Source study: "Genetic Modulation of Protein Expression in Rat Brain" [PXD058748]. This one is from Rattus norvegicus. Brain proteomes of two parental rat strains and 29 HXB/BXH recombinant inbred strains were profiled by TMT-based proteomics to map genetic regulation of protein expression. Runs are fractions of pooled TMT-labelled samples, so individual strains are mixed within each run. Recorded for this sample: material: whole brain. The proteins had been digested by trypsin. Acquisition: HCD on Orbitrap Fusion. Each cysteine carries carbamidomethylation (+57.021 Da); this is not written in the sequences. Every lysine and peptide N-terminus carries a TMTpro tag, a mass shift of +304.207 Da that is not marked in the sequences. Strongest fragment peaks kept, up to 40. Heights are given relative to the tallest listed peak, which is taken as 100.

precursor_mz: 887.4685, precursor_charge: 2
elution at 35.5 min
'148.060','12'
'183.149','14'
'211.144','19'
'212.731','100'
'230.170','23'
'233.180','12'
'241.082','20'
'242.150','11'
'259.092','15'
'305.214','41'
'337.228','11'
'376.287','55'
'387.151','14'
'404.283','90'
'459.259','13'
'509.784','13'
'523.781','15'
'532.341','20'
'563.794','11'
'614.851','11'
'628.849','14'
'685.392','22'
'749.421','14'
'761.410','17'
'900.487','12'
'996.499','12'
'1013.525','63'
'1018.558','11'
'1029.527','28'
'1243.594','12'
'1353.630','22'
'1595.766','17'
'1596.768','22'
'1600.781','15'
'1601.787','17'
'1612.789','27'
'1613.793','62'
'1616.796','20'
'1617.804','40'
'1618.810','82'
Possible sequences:
1. VQGGDREPLLQEE - very strong, 99%
PTMs: only the fixed ones
Calculated mass: 1772.9229 Da
Intensity explained: 51%
Bond coverage: 9 of 12
Source protein: RING finger protein 112 (Rnf112, O70418)
Location: 619-631
Order not shown by the fragments: G3-D5, P8-L9
Assigned peaks: b1 404.283; y8 1013.525; a1 376.287; cleaved tag 305.214; b7-NH3 1029.527; b10++ 685.392; y12-NH3 1353.630; b2 532.341; internal PL 211.144; b5 761.410; b7++ 523.781; y2-H2O 259.092; internal PL-CO 183.149; y3-H2O 387.151; b9++ 628.849; b11++ 749.421; b6++ 459.259; y1 148.060; y8-NH3 996.499; b6-NH3 900.487; b8-NH3++ 563.794; internal LQ 242.150